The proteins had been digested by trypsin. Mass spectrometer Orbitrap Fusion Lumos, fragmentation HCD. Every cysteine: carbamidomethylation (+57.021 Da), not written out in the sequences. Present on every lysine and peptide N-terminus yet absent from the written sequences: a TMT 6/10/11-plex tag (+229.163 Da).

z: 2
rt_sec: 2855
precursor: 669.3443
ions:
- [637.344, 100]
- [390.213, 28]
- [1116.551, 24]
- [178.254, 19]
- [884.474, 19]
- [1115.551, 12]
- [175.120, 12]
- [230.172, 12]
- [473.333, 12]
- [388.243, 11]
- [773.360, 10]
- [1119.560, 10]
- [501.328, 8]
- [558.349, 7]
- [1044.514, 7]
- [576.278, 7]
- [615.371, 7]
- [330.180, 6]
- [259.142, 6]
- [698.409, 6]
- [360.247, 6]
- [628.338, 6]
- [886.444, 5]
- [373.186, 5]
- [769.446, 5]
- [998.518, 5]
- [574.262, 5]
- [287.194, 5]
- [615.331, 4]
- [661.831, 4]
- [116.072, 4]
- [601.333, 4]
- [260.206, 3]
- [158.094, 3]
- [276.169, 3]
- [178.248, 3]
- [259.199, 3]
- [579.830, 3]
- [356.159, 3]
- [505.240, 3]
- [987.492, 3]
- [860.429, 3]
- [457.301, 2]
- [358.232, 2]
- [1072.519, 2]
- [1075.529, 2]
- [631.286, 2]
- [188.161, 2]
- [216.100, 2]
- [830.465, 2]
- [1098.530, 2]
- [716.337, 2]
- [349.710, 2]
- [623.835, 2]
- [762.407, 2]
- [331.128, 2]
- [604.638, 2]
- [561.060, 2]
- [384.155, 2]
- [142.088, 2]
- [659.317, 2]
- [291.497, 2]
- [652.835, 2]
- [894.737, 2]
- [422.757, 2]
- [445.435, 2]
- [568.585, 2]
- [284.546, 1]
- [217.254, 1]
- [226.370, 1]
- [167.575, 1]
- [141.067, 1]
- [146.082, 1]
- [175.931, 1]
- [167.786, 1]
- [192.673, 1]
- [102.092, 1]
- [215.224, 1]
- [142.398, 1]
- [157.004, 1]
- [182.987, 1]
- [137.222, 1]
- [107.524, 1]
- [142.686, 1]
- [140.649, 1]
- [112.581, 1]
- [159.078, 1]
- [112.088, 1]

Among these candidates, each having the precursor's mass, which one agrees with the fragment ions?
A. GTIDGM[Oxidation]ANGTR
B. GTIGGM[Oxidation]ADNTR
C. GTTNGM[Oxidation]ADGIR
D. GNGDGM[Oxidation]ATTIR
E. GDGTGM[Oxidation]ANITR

Option B. Matched b and y ions per candidate: 5 for A, 11 for B, 3 for C, 2 for D and 3 for E.

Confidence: confident
Assigned peaks: 112.088 [imm R-NH3], 158.094 [y1-NH3], 175.120 [y1], 230.172 [cleaved tag], 259.142 [y2-NH3], 259.199 [a1], 276.169 [y2], 287.194 [b1], 331.128 [internal-DNT], 360.247 [a2], 373.186 [y3-NH3], 388.243 [b2], 390.213 [y3], 473.333 [a3], 501.328 [b3], 505.240 [y4], 558.349 [b4], 576.278 [y5], 615.371 [b5], 637.344 [prec-CH4SO^2], 659.317 [y6-CH4SO], 698.409 [b6-CH4SO], 716.337 [y7-CH4SO], 762.407 [b6], 769.446 [b7-CH4SO], 773.360 [y8-CH4SO], 884.474 [b8-CH4SO], 886.444 [y9-CH4SO], 987.492 [y10-CH4SO], 998.518 [b9-CH4SO], 1044.514 [b9-H2O]